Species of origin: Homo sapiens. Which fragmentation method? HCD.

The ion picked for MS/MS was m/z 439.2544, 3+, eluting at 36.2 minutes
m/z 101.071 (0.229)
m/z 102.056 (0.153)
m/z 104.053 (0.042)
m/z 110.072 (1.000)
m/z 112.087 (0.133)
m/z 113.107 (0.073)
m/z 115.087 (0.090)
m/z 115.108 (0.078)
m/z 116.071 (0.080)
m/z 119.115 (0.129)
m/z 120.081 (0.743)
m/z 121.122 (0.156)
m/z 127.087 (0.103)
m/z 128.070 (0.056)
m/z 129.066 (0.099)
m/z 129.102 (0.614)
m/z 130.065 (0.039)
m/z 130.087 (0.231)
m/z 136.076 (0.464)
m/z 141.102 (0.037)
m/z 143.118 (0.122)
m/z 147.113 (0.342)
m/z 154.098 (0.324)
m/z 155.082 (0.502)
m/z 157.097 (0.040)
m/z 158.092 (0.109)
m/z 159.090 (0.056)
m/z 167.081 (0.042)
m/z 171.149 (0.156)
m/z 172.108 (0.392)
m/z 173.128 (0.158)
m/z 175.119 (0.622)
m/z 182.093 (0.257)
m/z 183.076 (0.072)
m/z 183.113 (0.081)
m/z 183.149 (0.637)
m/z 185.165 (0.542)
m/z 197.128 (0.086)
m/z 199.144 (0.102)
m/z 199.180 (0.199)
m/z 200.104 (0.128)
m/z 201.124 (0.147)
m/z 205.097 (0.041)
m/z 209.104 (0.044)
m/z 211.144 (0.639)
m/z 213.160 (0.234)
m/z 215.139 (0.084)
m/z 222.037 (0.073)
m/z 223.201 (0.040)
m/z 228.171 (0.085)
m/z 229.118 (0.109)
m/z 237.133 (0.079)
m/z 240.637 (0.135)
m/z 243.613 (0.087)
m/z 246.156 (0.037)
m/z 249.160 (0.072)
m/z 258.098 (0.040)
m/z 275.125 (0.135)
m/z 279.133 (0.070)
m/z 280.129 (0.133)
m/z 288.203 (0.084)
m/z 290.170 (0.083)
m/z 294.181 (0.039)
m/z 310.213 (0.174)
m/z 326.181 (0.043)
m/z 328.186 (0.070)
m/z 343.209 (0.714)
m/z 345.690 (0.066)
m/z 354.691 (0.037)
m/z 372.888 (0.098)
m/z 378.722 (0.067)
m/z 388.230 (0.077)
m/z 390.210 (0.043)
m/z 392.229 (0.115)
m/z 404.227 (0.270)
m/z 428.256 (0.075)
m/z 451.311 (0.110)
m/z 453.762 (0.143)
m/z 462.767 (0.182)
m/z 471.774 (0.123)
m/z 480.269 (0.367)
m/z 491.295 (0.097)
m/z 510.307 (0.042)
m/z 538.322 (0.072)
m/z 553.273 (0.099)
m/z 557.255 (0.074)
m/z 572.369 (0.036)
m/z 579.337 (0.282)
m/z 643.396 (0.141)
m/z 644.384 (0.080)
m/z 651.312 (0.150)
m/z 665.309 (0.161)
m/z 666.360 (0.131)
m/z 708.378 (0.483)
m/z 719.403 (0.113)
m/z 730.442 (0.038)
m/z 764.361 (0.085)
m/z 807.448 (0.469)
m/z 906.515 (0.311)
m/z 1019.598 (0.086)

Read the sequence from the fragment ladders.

The 3+ precursor ion, m/z 439.2544, has neutral mass 1314.741 Da.

Series: y; read from: C-terminus; start: water plus a proton (19.018):
y1 175.119: +156.101 = R
y2 246.156: +71.037 = A
y3 343.209: +97.053 = P
y4 480.269: +137.060 = H
y5 579.337: +99.068 = V
y6 708.378: +129.041 = E
y7 807.448: +99.070 = V
y8 906.515: +99.067 = V
y9 1019.598: +113.083 = L/I
Subtract the last y ion from the whole peptide (MH+): 296.15 = a gap, left open

So far the sequence reads [296.15 Da]LVVEVHPAR, with masses in place of the unread parts. I and L are not distinguished.

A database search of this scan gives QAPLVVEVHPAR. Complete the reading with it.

296.15 Da is QAP, whose residues add up to 296.148.
Total: 1314.741 Da calculated, 1314.741 Da from the precursor.

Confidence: secure, 99%
Peak labels:
y1 +R: 175.119
y2 +A: 246.156
y3 +P: 343.209
y3^2+: 172.108
y4 +H: 480.269
y4^2+: 240.637
y5 +V: 579.337
y5^2+: 290.170
y6 +E: 708.378
y6^2+: 354.691
y7 +V: 807.448
y7^2+: 404.227
y8 +V: 906.515
y8^2+: 453.762
y9 +L: 1019.598
y9^2+: 510.307
y10^3+ +P: 372.888
b2 +QA: 200.104
y1-17: 158.092
y3-17: 326.181
y6-18^2+: 345.690
b2-18: 182.093
b2-17: 183.076
b3-17: 280.129
b4-18: 392.229
b5-18: 491.295
b7-18: 719.403
a1: 101.071
int(PLV): 310.213
int(VVE): 328.186
int(PLVVE): 538.322
imm(E): 102.056
imm(H): 110.072
imm(R-17): 112.087